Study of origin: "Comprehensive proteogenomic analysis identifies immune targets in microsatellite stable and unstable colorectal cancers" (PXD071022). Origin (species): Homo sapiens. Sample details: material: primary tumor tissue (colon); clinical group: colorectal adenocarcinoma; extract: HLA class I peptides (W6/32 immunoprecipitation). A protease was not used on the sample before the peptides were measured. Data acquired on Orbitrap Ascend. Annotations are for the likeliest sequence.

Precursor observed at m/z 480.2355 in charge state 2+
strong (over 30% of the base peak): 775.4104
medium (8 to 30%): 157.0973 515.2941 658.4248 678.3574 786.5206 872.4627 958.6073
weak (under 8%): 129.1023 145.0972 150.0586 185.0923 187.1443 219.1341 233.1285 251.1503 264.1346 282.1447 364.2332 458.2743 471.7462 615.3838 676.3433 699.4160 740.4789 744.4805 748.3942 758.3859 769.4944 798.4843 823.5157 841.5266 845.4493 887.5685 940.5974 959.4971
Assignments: y1 at 150.06, b2 at 251.15, b3 at 364.23
Likeliest peptide: IHISSGNTM [probable]
Elemental formula: C39H66N12O14S
Matched intensity: 2%
Cleavages seen: 3 of 8